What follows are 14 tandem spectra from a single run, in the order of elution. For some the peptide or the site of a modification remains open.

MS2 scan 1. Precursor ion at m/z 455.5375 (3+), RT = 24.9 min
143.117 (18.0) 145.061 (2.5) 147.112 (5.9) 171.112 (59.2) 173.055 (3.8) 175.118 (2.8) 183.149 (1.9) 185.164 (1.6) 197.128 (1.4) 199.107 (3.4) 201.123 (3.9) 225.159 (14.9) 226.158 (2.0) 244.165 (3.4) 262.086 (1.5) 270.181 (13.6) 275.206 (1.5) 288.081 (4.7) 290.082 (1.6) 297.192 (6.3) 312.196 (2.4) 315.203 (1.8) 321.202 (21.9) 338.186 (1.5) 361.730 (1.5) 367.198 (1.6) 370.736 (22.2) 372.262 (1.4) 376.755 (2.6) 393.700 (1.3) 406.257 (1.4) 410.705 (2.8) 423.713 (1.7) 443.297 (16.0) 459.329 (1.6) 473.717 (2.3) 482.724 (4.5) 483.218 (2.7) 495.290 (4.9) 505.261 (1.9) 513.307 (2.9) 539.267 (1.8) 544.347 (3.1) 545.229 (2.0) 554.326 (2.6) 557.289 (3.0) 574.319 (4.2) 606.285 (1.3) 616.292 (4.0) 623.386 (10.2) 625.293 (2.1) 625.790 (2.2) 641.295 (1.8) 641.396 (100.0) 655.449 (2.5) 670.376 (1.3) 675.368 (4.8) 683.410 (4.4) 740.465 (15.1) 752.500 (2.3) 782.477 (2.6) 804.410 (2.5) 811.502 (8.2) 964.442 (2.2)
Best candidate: N[+0.9840]GDIC[+57.0215]ETSDKPK (prob. 90%)
Formula: C54H89N15O24S; Backbone bonds with an ion: 10 of 11; Measured neutral mass: 1363.591 Da
Ion assignments: 145.061: a2, 147.112: y1, 173.055: b2, 244.165: y2, 288.081: b3, 338.186: y6(2+), 372.262: y3, 393.700: y7-18(2+), 473.717: y8-18(2+), 482.724: y8(2+), 539.267: y9(2+), 557.289: y5-17, 574.319: y5, 616.292: y11-18(2+), 625.293: y11(2+), 625.790: y11(2+) isotope, 675.368: y6, 804.410: y7, 964.442: y8

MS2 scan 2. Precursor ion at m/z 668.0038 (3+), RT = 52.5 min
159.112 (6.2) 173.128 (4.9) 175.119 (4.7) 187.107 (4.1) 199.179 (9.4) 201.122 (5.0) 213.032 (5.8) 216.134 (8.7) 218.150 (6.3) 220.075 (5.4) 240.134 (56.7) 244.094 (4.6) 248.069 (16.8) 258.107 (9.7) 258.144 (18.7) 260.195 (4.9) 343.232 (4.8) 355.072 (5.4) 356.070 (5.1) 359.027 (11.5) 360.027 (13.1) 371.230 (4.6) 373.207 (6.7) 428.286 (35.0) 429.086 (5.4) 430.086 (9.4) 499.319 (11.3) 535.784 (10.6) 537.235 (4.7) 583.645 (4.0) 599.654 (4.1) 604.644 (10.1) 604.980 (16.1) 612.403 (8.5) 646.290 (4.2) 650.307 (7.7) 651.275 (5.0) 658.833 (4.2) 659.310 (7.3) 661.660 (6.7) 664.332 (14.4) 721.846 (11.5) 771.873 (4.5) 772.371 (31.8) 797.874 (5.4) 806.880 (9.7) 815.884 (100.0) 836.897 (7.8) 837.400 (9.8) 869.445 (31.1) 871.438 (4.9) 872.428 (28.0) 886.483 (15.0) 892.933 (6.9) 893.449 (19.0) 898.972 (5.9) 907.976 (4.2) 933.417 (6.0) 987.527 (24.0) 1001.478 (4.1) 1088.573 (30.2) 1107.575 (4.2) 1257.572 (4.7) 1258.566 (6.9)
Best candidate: GSLISTDSGNSLPERNPEK selected as M+1 (prob. 90%)
Formula: C82H137N25O33; Backbone bonds with an ion: 7 of 18; Measured neutral mass: 2000.990 Da (M+1 peak)
Ion assignments: 173.128: int(SL-28), 187.107: y3(2+), 201.122: int(SL), 240.134: b3-18, 258.144: b3, 343.232: a4, 371.230: b4, 373.207: y3, 661.660: prec-18(3+), 664.332: y12(2+), 721.846: y13(2+), 772.371: y14(2+), 806.880: y15-18(2+), 815.884: y15(2+), 869.445: y7, 872.428: y16(2+)

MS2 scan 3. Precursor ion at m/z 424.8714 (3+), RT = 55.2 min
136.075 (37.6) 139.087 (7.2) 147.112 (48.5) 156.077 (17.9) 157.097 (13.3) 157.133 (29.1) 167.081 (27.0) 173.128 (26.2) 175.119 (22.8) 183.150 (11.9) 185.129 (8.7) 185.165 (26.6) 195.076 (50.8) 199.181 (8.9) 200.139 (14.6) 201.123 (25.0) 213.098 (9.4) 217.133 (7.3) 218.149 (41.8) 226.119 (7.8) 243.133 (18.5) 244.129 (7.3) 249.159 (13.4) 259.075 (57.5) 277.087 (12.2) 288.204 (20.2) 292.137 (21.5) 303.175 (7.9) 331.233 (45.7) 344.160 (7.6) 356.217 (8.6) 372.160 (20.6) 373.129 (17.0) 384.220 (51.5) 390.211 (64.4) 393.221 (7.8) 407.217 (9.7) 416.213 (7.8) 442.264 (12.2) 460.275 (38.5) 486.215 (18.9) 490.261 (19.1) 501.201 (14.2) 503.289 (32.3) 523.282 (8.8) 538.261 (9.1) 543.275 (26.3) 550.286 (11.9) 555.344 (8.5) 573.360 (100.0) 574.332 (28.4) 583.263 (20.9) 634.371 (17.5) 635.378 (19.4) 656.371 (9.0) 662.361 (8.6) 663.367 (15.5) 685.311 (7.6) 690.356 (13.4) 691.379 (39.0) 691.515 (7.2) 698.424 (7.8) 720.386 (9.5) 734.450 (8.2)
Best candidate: AKVDEFPLC[+57.0215]GH (prob. 90%)
Formula: C56H85N15O17S; Backbone bonds with an ion: 7 of 10; Measured neutral mass: 1271.592 Da; Termini: one end was not made by the enzyme
Ion assignments: 156.077: y1, 200.139: b2, 213.098: y2, 292.137: y5(2+), 373.129: y3, 486.215: y4, 543.275: b5, 583.263: y5

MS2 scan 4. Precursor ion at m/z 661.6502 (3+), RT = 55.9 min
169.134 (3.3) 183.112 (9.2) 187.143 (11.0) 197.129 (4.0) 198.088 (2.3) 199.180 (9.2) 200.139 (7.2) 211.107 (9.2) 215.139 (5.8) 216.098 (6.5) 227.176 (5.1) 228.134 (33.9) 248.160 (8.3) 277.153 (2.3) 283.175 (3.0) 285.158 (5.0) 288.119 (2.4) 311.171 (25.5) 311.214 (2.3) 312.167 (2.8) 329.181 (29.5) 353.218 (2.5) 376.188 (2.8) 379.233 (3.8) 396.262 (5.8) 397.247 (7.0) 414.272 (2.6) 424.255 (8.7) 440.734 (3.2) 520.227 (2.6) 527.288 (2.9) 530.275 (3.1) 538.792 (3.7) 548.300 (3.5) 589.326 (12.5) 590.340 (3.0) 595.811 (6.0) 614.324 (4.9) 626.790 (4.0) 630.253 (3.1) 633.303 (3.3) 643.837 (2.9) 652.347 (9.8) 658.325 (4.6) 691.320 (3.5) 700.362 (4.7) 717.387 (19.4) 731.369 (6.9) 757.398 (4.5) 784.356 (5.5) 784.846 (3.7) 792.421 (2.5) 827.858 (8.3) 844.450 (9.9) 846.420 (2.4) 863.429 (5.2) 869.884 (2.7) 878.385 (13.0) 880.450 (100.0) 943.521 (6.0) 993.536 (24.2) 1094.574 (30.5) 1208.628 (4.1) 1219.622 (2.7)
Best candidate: ILTSWEENDHVQSGGGPR selected as M+1 (prob. 90%)
Formula: C84H128N26O30; Backbone bonds with an ion: 8 of 17; Measured neutral mass: 1981.929 Da (M+1 peak)
Ion assignments: 199.180: a2, 227.176: b2, 312.167: y3-17, 397.247: b4-18, 530.275: y6, 626.790: y12(2+), 658.325: y7, 691.320: y13(2+), 757.398: y8, 784.356: y14(2+), 827.858: y15(2+), 869.884: y16-17(2+), 878.385: y16(2+)

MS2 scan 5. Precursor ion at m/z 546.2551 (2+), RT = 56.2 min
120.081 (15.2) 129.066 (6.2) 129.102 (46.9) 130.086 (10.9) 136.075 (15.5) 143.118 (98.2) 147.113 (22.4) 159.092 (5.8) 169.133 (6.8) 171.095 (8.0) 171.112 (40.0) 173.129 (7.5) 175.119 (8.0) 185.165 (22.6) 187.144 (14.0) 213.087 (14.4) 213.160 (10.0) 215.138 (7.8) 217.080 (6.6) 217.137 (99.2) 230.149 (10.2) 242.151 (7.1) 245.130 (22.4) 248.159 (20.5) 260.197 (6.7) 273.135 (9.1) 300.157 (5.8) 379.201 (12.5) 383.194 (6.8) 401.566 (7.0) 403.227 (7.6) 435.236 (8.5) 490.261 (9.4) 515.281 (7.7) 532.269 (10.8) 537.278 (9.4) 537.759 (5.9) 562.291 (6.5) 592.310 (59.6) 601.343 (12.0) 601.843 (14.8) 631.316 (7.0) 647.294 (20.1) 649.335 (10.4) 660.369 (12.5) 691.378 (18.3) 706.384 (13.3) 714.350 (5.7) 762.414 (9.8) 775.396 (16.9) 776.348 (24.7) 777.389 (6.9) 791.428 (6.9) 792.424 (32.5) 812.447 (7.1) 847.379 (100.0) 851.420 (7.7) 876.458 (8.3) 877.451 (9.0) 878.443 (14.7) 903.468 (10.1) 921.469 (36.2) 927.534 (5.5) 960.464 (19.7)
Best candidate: MLAEDELRD (prob. 99%)
Formula: C44H74N12O18S; Backbone bonds with an ion: 6 of 8; Measured neutral mass: 1090.496 Da; Termini: one end was not made by the enzyme
Ion assignments: 217.137: a2, 245.130: b2, 403.227: y3, 532.269: y4, 647.294: y5, 776.348: y6, 847.379: y7, 960.464: y8

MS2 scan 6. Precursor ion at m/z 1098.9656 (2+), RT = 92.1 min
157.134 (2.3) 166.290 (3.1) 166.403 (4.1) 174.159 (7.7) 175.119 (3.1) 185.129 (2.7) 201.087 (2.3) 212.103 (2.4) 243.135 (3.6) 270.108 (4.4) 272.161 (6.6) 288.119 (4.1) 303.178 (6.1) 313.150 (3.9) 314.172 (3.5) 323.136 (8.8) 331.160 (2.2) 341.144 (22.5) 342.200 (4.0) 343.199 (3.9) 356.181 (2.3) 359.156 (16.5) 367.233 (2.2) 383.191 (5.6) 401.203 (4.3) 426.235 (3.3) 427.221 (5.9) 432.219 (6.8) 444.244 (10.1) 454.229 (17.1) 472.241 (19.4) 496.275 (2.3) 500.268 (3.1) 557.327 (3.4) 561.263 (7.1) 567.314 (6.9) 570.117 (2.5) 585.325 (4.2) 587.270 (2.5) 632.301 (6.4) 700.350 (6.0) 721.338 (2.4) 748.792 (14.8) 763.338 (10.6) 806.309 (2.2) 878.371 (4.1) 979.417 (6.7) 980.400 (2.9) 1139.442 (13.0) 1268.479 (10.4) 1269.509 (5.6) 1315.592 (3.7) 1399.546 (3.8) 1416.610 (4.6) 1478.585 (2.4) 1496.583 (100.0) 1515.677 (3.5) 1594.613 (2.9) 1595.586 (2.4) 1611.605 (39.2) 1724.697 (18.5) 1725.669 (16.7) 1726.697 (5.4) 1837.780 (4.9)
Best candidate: EASALLDPMEC[+57.0215]TDMAEEQR selected as M+1 (prob. 99%)
Formula: C87H142N24O36S3; Backbone bonds with an ion: 16 of 18; Measured neutral mass: 2195.917 Da (M+1 peak)
Ion assignments: 157.134: int(AL-28), 175.119: y1, 185.129: int(AL), 201.087: b2, 270.108: b3-18, 272.161: int(SAL), 288.119: b3, 303.178: y2, 331.160: a4, 341.144: b4-18, 342.200: int(LLD), 343.199: int(ASAL), 359.156: b4, 432.219: y3, 444.244: a5, 454.229: b5-18, 472.241: b5, 557.327: a6, 561.263: y4, 567.314: b6-18, 585.325: b6, 632.301: y5, 700.350: b7, 748.792: y12(2+), 763.338: y6, 806.309: y13(2+), 878.371: y7, 979.417: y8, 1139.442: y9, 1268.479: y10, 1478.585: y12-18, 1496.583: y12, 1611.605: y13, 1724.697: y14, 1837.780: y15

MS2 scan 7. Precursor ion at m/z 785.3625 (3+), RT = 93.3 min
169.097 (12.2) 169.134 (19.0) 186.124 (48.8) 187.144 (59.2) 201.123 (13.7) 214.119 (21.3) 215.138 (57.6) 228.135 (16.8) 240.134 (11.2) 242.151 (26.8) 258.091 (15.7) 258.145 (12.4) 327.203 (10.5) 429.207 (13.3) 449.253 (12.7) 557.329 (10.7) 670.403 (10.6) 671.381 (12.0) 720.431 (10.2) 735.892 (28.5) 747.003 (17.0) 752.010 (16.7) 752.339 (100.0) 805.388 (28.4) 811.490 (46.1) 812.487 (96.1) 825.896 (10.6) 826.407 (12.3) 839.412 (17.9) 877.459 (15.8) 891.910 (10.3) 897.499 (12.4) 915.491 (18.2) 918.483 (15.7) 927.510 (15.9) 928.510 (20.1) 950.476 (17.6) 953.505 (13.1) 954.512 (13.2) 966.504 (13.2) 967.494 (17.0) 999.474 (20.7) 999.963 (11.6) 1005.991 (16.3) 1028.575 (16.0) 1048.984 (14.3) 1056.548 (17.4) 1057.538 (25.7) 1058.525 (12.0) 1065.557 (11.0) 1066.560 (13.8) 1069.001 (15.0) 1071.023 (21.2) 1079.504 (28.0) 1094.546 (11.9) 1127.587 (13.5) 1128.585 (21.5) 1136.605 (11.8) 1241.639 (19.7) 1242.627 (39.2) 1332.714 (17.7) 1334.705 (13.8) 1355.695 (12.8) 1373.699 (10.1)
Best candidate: VPC[+57.0215]NTMFGSQHQMDIAFLEK selected as M+1 (prob. 55%)
Measured neutral mass: 2353.066 Da (M+1 peak)
Ion assignments: 169.134: a2, 258.145: y2-18, 720.431: y6, 752.010: y19(3+), 752.339: y19(3+) isotope, 825.896: y14(2+), 966.504: y8, 1094.546: y9

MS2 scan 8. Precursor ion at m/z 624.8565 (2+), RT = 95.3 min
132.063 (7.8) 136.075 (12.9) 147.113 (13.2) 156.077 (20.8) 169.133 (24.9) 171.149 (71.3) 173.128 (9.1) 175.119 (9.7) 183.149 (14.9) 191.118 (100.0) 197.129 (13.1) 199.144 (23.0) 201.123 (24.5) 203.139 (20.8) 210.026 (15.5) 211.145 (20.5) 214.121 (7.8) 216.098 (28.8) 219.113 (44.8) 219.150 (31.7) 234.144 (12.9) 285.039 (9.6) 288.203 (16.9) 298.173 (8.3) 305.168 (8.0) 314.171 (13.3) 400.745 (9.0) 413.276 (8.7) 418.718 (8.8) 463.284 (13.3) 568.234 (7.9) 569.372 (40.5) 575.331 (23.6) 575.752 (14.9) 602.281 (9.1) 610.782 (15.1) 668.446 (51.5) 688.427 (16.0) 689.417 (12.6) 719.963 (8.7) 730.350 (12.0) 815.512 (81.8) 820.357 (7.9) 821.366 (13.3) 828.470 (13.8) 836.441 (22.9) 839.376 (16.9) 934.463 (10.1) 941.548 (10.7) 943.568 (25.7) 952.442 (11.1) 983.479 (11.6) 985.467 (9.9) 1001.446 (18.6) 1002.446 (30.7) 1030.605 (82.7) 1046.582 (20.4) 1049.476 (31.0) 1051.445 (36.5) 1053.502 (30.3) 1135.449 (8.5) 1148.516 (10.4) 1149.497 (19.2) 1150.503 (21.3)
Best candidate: AFSQFVRPLIA (prob. 99%)
Formula: C60H93N15O14; Backbone bonds with an ion: 7 of 10; Measured neutral mass: 1247.698 Da; Termini: one end was not made by the enzyme
Ion assignments: 191.118: a2, 203.139: y2, 219.113: b2, 413.276: y4, 569.372: y5, 668.446: y6, 815.512: y7, 836.441: b7, 943.568: y8, 1030.605: y9, 1046.582: b9

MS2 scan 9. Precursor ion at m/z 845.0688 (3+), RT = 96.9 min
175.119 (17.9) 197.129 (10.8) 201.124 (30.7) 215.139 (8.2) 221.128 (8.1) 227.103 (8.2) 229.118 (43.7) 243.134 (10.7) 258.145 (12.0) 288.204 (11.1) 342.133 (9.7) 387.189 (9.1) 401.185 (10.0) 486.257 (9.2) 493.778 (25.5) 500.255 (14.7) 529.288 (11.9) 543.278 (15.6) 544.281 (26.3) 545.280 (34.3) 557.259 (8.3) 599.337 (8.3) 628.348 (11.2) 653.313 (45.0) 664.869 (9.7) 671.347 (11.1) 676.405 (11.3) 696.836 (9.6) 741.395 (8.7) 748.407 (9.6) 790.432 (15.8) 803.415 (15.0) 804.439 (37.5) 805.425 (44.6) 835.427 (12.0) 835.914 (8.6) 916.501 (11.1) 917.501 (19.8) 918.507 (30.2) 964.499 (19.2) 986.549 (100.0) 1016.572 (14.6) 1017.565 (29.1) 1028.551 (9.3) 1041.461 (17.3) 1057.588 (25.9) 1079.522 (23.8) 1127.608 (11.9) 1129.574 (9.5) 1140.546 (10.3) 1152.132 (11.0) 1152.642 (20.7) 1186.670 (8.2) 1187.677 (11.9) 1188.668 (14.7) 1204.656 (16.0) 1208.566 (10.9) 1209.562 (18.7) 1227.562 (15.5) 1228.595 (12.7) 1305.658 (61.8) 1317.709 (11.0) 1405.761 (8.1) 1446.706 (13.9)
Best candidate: GLTM[+15.9949]LDHEQVSPEDC[+57.0215]GAQFLIR selected as M+1 (prob. 90%)
Formula: C107H170N30O37S2; Backbone bonds with an ion: 9 of 21; Measured neutral mass: 2532.185 Da (M+1 peak)
Ion assignments: 175.119: y1, 288.204: y2, 401.185: b4-18, 653.313: y11(2+), 676.405: y5, 696.836: y12(2+), 964.499: y8, 1041.461: b9, 1079.522: y9, 1140.546: b10, 1208.566: y10, 1209.562: b11-18, 1227.562: b11

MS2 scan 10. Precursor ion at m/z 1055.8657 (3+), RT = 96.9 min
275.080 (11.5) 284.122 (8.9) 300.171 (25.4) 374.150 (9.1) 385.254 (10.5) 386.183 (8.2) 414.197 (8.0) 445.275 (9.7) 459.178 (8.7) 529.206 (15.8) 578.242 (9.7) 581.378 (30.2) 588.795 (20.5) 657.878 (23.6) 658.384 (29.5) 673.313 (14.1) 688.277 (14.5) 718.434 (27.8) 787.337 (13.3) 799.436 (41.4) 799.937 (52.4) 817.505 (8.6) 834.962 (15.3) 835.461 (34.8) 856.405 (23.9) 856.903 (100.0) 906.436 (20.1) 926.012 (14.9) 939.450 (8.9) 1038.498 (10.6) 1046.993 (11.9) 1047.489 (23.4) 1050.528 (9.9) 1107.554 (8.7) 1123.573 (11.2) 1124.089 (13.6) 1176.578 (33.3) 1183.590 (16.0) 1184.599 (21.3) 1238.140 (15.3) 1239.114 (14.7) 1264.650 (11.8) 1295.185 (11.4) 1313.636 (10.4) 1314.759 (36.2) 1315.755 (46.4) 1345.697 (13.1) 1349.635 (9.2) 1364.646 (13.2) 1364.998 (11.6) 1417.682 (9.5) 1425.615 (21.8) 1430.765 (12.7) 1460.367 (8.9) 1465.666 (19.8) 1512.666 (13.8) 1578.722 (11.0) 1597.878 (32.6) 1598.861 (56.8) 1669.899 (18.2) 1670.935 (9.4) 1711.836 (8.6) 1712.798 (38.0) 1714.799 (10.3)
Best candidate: no confident match
Measured neutral mass: 3164.575 Da

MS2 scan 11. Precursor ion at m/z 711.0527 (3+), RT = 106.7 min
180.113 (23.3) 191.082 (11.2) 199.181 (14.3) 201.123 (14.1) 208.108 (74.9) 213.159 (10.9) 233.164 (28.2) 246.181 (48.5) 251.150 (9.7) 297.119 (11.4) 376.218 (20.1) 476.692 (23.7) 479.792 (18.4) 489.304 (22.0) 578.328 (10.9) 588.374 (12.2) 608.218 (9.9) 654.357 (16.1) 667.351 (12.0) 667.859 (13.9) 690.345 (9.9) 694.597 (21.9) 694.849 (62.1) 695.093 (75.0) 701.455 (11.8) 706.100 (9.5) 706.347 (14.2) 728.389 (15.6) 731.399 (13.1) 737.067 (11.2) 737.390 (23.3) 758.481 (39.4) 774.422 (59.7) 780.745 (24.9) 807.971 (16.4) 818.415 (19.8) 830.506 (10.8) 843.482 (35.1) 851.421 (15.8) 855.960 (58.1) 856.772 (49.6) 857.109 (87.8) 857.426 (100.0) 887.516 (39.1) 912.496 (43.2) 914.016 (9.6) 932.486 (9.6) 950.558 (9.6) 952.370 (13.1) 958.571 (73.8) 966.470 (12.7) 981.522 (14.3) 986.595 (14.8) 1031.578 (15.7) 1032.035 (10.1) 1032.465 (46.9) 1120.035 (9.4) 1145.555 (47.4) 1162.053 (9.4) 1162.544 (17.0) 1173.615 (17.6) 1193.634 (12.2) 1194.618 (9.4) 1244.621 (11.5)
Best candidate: KLGGTIDDCELVEGLVLTQK (prob. 90%)
Formula: C92H159N23O32S; Backbone bonds with an ion: 8 of 19; Measured neutral mass: 2130.136 Da
Ion assignments: 376.218: y3, 489.304: y4, 588.374: y5, 701.455: y6, 758.481: y7, 887.516: y8, 986.595: y9, 1032.465: b10, 1145.555: b11, 1244.621: b12

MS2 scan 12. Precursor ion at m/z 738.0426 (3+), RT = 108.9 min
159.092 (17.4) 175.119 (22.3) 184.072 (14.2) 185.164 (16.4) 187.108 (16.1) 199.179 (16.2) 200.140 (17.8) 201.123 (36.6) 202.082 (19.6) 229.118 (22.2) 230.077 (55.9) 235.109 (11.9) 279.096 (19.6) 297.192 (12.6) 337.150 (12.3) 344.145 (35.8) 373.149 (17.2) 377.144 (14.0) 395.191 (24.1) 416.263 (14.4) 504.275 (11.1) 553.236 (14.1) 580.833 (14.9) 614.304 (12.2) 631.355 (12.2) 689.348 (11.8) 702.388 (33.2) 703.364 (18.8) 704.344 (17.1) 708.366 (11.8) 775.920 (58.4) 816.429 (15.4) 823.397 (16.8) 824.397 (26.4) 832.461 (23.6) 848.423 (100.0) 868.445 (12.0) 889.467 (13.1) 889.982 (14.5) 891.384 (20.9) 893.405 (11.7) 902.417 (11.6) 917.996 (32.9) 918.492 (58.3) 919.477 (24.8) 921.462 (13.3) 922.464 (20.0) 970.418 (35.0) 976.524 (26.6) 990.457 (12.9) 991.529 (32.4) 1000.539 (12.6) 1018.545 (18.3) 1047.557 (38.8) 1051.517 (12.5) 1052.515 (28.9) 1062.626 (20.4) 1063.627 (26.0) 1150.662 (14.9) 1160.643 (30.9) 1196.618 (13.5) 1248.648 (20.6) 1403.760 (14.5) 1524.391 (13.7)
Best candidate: NDFGNLFGSVIAKPFSSGTPR selected as M+1 (prob. 95%)
Formula: C100H151N27O30; Backbone bonds with an ion: 10 of 20; Measured neutral mass: 2211.106 Da (M+1 peak)
Ion assignments: 175.119: y1, 202.082: a2, 230.077: b2, 297.192: int(AKP), 377.144: b3, 580.833: y11(2+), 702.388: y14(2+), 775.920: y15(2+), 832.461: y16(2+), 848.423: y8, 917.996: y18(2+), 918.492: y18(2+) isotope, 976.524: y9, 991.529: y19(2+), 1047.557: y10, 1160.643: y11, 1403.760: y14

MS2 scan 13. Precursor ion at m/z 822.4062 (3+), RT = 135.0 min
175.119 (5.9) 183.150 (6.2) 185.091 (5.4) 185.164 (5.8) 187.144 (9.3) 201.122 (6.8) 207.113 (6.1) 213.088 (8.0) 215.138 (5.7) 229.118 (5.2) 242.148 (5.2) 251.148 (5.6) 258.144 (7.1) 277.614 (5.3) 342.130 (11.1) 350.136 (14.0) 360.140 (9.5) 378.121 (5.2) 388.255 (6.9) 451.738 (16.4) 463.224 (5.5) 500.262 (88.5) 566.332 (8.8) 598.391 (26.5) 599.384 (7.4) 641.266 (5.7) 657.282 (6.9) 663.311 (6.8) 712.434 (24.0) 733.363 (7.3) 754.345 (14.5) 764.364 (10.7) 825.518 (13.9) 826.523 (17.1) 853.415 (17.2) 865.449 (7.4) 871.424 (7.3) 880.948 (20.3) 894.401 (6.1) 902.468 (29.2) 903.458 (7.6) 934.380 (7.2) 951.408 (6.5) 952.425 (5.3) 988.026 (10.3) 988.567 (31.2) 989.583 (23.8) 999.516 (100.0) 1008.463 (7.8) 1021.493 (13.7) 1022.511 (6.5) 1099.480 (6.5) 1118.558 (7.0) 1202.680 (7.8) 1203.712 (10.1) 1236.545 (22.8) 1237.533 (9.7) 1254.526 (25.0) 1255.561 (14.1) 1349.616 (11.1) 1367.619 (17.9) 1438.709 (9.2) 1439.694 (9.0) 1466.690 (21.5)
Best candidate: ETEMTLPIAMDLVPPEDMALVK with a sodium ion in place of a proton (+21.982 Da); the site is not settled (prob. 40%)
Measured neutral mass: 2464.197 Da
Ion assignments: 187.144: int(TL-28), 213.088: b2-18, 215.138: int(TL), 342.130: b3-18, 360.140: b3, 451.738: y8(2+), 500.262: y9(2+), 663.311: int(PIAMD[+21.9819]L), 880.948: y16(2+), 902.468: y8, 988.026: y18(2+), 999.516: y9, 1254.526: b11, 1349.616: b12-18, 1367.619: b12, 1466.690: b13

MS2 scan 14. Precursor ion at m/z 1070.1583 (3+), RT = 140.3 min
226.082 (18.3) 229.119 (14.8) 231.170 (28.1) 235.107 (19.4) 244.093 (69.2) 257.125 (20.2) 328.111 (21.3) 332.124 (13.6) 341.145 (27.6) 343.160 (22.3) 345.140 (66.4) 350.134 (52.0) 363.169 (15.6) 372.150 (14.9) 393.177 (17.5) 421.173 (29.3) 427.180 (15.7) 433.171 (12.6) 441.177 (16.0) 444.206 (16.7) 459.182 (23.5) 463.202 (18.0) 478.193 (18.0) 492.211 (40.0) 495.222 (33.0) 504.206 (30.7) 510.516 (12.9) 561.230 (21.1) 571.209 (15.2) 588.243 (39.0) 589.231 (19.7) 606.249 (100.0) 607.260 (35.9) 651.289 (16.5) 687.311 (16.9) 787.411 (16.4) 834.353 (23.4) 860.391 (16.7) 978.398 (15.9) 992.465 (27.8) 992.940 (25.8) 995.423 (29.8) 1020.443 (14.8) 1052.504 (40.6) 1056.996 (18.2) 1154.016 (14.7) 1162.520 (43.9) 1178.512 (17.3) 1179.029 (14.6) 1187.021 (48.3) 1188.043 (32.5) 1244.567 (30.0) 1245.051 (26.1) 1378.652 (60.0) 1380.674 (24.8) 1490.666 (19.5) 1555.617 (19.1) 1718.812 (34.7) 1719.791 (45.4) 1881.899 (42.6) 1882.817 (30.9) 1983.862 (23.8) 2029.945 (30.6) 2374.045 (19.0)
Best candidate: FSDAGQPMSFILEFHFEPNEYFTNEVL (prob. 90%)
Formula: C150H206N32O45S; Backbone bonds with an ion: 9 of 26; Measured neutral mass: 3207.453 Da; Termini: one end was not made by the enzyme
Ion assignments: 231.170: y2, 235.107: b2, 244.093: int(DAG), 257.125: int(AGQ), 332.124: b3-18, 341.145: int(EPN), 343.160: int(NEV), 345.140: int(TNE), 350.134: b3, 372.150: int(DAGQ), 393.177: a4, 421.173: b4, 444.206: int(TNEV), 463.202: int(PMSF), 478.193: b5, 492.211: int(FTNE), 504.206: int(PNEY), 588.243: b6-18, 589.231: b6-17, 606.249: b6, 834.353: b8, 992.465: b17(2+), 1154.016: b20-17(2+), 1162.520: b20(2+), 1188.043: y19(2+), 1244.567: y20-18(2+), 1245.051: y20-17(2+), 1983.862: b17

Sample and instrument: organism=Cricetulus griseus. Conditions of this sample: strain: CHO-K1 (monoclonal antibody producing); material: cells; medium: SFM-II; treatment: 37 °C (no shift). The sample was digested using trypsin. Fragment spectra were generated by HCD and measured on Orbitrap Eclipse.